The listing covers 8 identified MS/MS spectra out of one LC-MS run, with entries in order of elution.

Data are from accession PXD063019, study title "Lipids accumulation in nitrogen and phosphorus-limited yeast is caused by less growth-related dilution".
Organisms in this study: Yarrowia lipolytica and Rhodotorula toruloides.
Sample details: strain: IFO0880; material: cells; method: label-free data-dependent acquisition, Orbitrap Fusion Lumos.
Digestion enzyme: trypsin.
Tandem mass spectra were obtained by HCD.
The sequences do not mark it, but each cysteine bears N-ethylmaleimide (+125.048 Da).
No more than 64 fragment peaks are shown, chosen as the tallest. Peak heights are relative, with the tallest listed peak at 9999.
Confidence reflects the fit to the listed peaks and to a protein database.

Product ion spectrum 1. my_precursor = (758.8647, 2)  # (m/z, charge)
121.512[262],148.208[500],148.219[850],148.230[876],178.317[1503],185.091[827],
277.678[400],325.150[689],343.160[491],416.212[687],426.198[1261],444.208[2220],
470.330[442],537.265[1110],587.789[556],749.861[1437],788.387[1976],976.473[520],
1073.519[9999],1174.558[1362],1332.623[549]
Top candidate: SPSATPSTPSASSSPR, good, 90%
Intensity explained: 83% | Backbone bonds with an ion: 5 of 15
Identified fragments:
* 788.39 = y8
* 976.47 = y10
* 1073.52 = y11
* 537.27 = y11^2
* 1174.56 = y12
* 587.79 = y12^2
* 1332.62 = y14
* 185.09 = b2
* 343.16 = b4
* 444.21 = b5
* 325.15 = b4-18
* 426.20 = b5-18
* 416.21 = a5
* 749.86 = p-18^2

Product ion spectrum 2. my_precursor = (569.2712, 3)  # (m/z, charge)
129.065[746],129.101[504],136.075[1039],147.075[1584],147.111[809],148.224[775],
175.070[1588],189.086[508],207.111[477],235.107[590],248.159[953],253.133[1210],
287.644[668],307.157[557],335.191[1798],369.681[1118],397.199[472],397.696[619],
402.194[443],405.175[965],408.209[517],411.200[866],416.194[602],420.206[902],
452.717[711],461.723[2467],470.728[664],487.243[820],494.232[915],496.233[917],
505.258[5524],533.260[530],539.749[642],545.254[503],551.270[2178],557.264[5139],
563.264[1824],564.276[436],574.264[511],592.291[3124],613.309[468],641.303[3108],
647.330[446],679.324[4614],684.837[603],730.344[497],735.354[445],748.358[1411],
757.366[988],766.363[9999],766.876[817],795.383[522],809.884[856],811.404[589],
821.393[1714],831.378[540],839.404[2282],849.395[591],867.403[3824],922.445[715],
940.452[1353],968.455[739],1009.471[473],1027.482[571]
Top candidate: SSYRFPTTSSSPSSSK, firm, 99%
Intensity explained: 73% | Backbone bonds with an ion: 13 of 15
Identified fragments:
* 147.11 = y1
* 408.21 = y4
* 505.26 = y5
* 253.13 = y5^2
* 592.29 = y6
* 679.32 = y7
* 766.36 = y8
* 867.40 = y9
* 968.46 = y10
* 533.26 = y11^2
* 684.84 = y13^2
* 809.88 = y15^2
* 175.07 = b2
* 494.23 = b4
* 641.30 = b5
* 369.68 = b6^2
* 839.40 = b7
* 420.21 = b7^2
* 940.45 = b8
* 470.73 = b8^2
* 1027.48 = b9
* 129.10 = y1-18
* 487.24 = y5-18
* 287.64 = y6-18^2
* 748.36 = y8-18
* 849.40 = y9-18
* 757.37 = y14-18^2
* 821.39 = b7-18
* 411.20 = b7-18^2
* 922.45 = b8-18
* 461.72 = b8-18^2
* 1009.47 = b9-18
* 147.08 = a2
* 613.31 = a5
* 811.40 = a7
* 563.26 = p-18^3
* 189.09 = int(TS)
* 136.08 = imm(Y)

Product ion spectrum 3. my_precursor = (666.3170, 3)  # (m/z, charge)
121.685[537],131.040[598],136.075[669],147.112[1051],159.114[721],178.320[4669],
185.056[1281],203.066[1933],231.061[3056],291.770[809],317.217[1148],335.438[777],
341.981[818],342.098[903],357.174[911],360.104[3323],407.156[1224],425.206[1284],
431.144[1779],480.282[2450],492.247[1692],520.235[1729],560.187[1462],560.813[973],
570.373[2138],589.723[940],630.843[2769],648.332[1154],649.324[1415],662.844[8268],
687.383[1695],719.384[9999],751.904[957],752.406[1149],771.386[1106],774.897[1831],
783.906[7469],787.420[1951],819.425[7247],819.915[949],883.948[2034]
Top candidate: DDEAEIGM(ox)GIHNEPGIRK, good, 90%
Intensity explained: 69% | Backbone bonds with an ion: 8 of 17
Identified fragments:
* 147.11 = y1
* 570.37 = y5
* 560.81 = y10^2
* 662.84 = y12^2
* 719.38 = y13^2
* 783.91 = y14^2
* 819.43 = y15^2
* 883.95 = y16^2
* 231.06 = b2
* 360.10 = b3
* 431.14 = b4
* 560.19 = b5
* 630.84 = y12-64^2
* 687.38 = y13-64^2
* 751.90 = y14-64^2
* 774.90 = y14-18^2
* 787.42 = y15-64^2
* 203.07 = a2
* 752.41 = y14-64^2 13C

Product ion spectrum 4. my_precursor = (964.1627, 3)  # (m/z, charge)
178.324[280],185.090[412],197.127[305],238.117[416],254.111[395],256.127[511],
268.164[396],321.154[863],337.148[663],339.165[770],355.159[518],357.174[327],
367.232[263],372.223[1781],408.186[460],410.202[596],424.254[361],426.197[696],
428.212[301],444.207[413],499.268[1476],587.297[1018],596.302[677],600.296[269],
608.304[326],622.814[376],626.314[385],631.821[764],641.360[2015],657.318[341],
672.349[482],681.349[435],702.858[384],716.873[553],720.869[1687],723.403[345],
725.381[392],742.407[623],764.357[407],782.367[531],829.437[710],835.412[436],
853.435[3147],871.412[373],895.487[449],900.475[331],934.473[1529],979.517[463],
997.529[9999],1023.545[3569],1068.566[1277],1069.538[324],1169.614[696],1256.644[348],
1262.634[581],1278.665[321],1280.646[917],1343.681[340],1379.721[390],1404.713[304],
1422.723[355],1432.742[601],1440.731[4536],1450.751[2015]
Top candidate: AVPVGPTTTAQPGTTAPSSTAPASTPATPQK, firm, 99%
Intensity explained: 71% | Backbone bonds with an ion: 19 of 30
Identified fragments:
* 372.22 = y3
* 641.36 = y6
* 742.41 = y7
* 829.44 = y8
* 900.48 = y9
* 997.53 = y10
* 499.27 = y10^2
* 1068.57 = y11
* 1169.61 = y12
* 1256.64 = y13
* 1343.68 = y14
* 672.35 = y14^2
* 1440.73 = y15
* 720.87 = y15^2
* 934.47 = y20^2
* 1262.63 = y27^2
* 268.16 = b3
* 367.23 = b4
* 424.25 = b5
* 723.40 = b8
* 895.49 = b10
* 1023.55 = b11
* 1278.67 = b14
* 1379.72 = b15
* 1450.75 = b16
* 725.38 = y7-17
* 979.52 = y10-18
* 1422.72 = y15-18
* 1432.74 = b16-18
* 185.09 = int(PS)
* 197.13 = int(VP)
* 238.12 = int(GPT-18)
* 256.13 = int(GPT)
* 357.17 = int(GPTT)
* 428.21 = int(PGTTA)
* 444.21 = int(PSSTA)
* 600.30 = int(PTTTAQ)

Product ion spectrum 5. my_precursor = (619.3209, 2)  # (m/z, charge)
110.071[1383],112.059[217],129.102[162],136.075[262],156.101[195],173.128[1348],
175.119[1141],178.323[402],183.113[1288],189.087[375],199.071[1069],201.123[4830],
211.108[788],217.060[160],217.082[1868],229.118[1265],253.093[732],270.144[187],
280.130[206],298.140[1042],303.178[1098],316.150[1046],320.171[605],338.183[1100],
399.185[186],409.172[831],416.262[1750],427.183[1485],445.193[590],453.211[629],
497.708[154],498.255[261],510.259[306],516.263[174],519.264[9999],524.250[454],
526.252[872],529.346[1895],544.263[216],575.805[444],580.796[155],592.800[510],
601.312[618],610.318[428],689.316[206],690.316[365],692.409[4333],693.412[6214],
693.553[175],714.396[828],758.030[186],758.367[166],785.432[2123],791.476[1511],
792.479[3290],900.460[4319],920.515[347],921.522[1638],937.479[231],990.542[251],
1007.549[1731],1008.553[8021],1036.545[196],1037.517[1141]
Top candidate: SLHDALCVVR, firm, 99%
Intensity explained: 41% | Backbone bonds with an ion: 7 of 9
Identified fragments:
* 175.12 = y1
* 601.31 = y4
* 714.40 = y5
* 785.43 = y6
* 900.46 = y7
* 1037.52 = y8
* 519.26 = y8^2
* 575.81 = y9^2
* 201.12 = b2
* 338.18 = b3
* 453.21 = b4
* 524.25 = b5
* 510.26 = y8-18^2
* 183.11 = b2-18
* 320.17 = b3-18
* 173.13 = a2
* 610.32 = p-18^2
* 253.09 = int(HD)
* 110.07 = imm(H)
Probably co-isolated: EVSEVYILQR, charge 2, m/z 618.33; its peaks: b2 229.12, y2 303.18, b3 316.15, y3 416.26, b4 445.19, y4 529.35, b5 544.26, y5 692.41, y6 791.48, y7 920.52, y8 1007.55

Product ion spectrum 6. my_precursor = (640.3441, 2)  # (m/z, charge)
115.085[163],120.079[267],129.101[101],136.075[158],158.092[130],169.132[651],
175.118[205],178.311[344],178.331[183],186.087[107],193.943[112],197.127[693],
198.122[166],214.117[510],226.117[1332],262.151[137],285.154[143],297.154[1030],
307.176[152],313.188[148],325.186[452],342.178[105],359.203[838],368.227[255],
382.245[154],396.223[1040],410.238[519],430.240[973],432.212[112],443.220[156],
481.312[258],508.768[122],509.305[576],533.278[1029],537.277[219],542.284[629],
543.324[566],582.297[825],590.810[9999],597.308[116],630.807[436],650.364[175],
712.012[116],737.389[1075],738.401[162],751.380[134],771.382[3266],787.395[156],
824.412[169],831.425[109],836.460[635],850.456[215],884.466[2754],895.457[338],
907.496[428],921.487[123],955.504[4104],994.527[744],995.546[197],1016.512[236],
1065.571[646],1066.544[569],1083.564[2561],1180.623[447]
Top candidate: VPQAICIAPSR, firm, 99%
Intensity explained: 81% | Backbone bonds with an ion: 10 of 10
Identified fragments:
* 175.12 = y1
* 262.15 = y2
* 359.20 = y3
* 430.24 = y4
* 543.32 = y5
* 771.38 = y6
* 884.47 = y7
* 955.50 = y8
* 1083.56 = y9
* 542.28 = y9^2
* 1180.62 = y10
* 590.81 = y10^2
* 197.13 = b2
* 325.19 = b3
* 396.22 = b4
* 509.31 = b5
* 850.46 = b7
* 921.49 = b8
* 158.09 = y1-17
* 342.18 = y3-17
* 1066.54 = y9-17
* 533.28 = y9-18^2
* 582.30 = y10-17^2
* 307.18 = b3-18
* 169.13 = a2
* 368.23 = a4
* 481.31 = a5
* 198.12 = int(PQ-28)
* 226.12 = int(PQ)
* 297.15 = int(PQA)
* 313.19 = int(QAI)
* 410.24 = int(PQAI)
* 751.38 = int(PQAICI)

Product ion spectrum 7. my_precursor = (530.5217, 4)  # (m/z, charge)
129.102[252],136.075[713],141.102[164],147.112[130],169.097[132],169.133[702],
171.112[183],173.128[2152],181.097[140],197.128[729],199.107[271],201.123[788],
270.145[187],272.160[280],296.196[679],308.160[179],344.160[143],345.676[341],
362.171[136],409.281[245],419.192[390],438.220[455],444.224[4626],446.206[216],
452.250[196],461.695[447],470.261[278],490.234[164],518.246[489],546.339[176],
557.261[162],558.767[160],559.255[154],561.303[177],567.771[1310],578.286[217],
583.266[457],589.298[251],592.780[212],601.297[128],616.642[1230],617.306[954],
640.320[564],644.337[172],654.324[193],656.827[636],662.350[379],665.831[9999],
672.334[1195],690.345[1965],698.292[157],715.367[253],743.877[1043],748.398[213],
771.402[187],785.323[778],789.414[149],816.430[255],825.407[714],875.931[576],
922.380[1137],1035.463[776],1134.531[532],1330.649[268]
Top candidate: SIAPTYGVPVVLHSDHCAK, firm, 99%
Intensity explained: 92% | Backbone bonds with an ion: 16 of 18
Identified fragments:
* 147.11 = y1
* 446.21 = y3
* 583.27 = y4
* 698.29 = y5
* 785.32 = y6
* 922.38 = y7
* 461.70 = y7^2
* 1035.46 = y8
* 1134.53 = y9
* 567.77 = y9^2
* 617.31 = y10^2
* 1330.65 = y11
* 665.83 = y11^2
* 444.22 = y11^3
* 715.37 = y12^2
* 743.88 = y13^2
* 825.41 = y14^2
* 875.93 = y15^2
* 616.64 = y16^3
* 640.32 = y17^3
* 201.12 = b2
* 272.16 = b3
* 470.26 = b5
* 690.35 = b7
* 789.41 = b8
* 129.10 = y1-18
* 558.77 = y9-18^2
* 559.26 = y9-17^2
* 656.83 = y11-18^2
* 452.25 = b5-18
* 672.33 = b7-18
* 771.40 = b8-18
* 173.13 = a2
* 662.35 = a7
* 141.10 = int(AP-28)
* 169.10 = int(AP)
* 169.13 = int(VP-28)
* 171.11 = int(PT-28)
* 181.10 = int(PT-18)
* 197.13 = int(VP)
* 199.11 = int(PT)
* 270.15 = int(APT)
* 296.20 = int(VPV)
* 344.16 = int(PTY-18)
* 362.17 = int(PTY)
* 409.28 = int(PVVL)
* 419.19 = int(PTYG)
* 546.34 = int(PVVLH)
* 136.08 = imm(Y)

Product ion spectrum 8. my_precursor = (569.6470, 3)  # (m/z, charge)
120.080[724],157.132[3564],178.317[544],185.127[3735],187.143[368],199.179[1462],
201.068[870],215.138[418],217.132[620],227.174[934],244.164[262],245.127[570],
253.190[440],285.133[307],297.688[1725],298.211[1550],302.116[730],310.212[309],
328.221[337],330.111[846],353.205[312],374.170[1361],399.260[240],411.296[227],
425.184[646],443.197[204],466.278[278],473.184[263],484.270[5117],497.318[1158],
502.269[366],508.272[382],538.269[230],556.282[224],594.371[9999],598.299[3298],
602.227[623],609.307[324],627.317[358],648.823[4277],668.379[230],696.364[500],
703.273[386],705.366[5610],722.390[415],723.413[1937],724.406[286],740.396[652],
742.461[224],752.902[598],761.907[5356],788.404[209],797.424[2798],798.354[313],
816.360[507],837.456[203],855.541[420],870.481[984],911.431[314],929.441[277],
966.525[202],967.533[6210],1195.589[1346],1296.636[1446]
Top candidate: LAILTCPFEPPRPK, firm, 99%
Intensity explained: 91% | Backbone bonds with an ion: 11 of 13
Identified fragments:
* 244.16 = y2
* 497.32 = y4
* 594.37 = y5
* 297.69 = y5^2
* 723.41 = y6
* 870.48 = y7
* 967.53 = y8
* 484.27 = y8^2
* 1195.59 = y9
* 598.30 = y9^2
* 1296.64 = y10
* 648.82 = y10^2
* 705.37 = y11^2
* 761.91 = y12^2
* 508.27 = y12^3
* 797.42 = y13^2
* 185.13 = b2
* 298.21 = b3
* 411.30 = b4
* 740.40 = b6
* 837.46 = b7
* 353.21 = y6-18^2
* 696.36 = y11-18^2
* 752.90 = y12-18^2
* 722.39 = b6-18
* 157.13 = a2
* 187.14 = int(LT-28)
* 199.18 = int(IL-28)
* 215.14 = int(LT)
* 217.13 = int(PF-28)
* 227.17 = int(IL)
* 245.13 = int(PF)
* 302.12 = int(TC-28)
* 310.21 = int(ILT-18)
* 328.22 = int(ILT)
* 330.11 = int(TC)
* 374.17 = int(PFE)
* 399.26 = int(AILT)
* 425.18 = int(LTC-18)
* 443.20 = int(LTC)
* 473.18 = int(CPF)
* 556.28 = int(ILTC)
* 602.23 = int(CPFE)
* 120.08 = imm(F)